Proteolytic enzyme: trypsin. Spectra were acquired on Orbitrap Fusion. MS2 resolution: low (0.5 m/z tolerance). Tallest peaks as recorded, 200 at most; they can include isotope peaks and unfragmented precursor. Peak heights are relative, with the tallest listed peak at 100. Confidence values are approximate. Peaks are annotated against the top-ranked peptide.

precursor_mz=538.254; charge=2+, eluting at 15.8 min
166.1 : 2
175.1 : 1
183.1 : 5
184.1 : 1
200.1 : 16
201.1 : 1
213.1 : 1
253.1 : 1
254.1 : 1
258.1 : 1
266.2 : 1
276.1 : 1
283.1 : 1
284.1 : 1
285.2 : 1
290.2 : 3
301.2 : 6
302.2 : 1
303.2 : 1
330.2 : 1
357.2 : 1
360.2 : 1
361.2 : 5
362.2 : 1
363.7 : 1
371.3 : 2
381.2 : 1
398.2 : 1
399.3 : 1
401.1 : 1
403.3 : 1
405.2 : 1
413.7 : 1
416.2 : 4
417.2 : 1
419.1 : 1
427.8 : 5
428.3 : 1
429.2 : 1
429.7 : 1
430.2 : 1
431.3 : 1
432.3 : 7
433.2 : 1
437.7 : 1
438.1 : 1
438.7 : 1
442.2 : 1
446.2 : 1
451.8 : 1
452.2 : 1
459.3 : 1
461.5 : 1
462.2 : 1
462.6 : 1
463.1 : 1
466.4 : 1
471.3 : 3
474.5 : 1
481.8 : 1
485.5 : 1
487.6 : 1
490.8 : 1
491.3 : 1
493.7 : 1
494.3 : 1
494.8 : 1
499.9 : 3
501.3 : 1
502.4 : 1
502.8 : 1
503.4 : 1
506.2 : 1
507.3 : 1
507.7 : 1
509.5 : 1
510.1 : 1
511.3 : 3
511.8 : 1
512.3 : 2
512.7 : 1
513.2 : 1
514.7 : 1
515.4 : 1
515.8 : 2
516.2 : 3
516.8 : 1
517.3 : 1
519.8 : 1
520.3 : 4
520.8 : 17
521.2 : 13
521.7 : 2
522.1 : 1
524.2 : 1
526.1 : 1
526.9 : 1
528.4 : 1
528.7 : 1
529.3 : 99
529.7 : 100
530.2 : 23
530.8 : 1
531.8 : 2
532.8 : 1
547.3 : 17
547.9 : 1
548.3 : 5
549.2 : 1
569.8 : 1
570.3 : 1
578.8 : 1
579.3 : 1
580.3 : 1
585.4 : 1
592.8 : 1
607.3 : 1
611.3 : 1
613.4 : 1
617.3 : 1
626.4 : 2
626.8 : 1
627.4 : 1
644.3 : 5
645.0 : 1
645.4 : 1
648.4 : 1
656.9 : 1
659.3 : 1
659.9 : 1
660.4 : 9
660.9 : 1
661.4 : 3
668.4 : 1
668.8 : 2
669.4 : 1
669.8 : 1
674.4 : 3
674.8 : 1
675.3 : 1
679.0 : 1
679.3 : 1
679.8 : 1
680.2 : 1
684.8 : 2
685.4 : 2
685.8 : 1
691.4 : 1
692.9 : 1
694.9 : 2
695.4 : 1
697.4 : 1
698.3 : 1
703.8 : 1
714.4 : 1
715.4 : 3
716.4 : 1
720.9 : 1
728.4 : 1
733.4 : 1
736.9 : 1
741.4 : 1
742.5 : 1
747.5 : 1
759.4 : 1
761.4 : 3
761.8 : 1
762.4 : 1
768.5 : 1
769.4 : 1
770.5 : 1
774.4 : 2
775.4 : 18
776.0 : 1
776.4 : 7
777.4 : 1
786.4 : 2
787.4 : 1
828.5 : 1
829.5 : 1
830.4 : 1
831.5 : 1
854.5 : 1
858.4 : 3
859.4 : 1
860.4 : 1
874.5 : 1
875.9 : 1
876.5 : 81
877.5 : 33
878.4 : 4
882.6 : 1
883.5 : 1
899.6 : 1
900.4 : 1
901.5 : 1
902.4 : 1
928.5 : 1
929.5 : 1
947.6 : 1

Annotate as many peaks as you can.
m/z 290.2: y2 +DR
m/z 361.2: y3 +A
m/z 432.3: y4 +A
m/z 547.3: y5 +D
m/z 660.4: y6 +I
m/z 775.4: y7 +D
m/z 876.5: y8 +T
m/z 200.1: b2 +AQ
m/z 301.2: b3 +T
m/z 416.2: b4 +D
m/z 644.3: b6 +ID
m/z 715.4: b7 +A
m/z 858.4: y8-18
m/z 183.1: b2-17
m/z 511.3: b5-18
m/z 362.2: y3 M+1
m/z 417.2: b4 M+1
m/z 433.2: y4 M+1
m/z 716.4: b7 M+1
m/z 859.4: y8-18 M+1
m/z 877.5: y8 M+1

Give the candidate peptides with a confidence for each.
AQTDIDAADR, secure, 99%

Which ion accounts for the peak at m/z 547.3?
Identity of m/z 547.3: y5 - the last 5 residues (DAADR), charge 1+.

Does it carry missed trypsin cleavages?
There are none.

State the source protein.
Allergen V5/Tpx-1 family protein (Blon_1259, B7GRB7, Bifidobacterium longum), residues 191 to 200.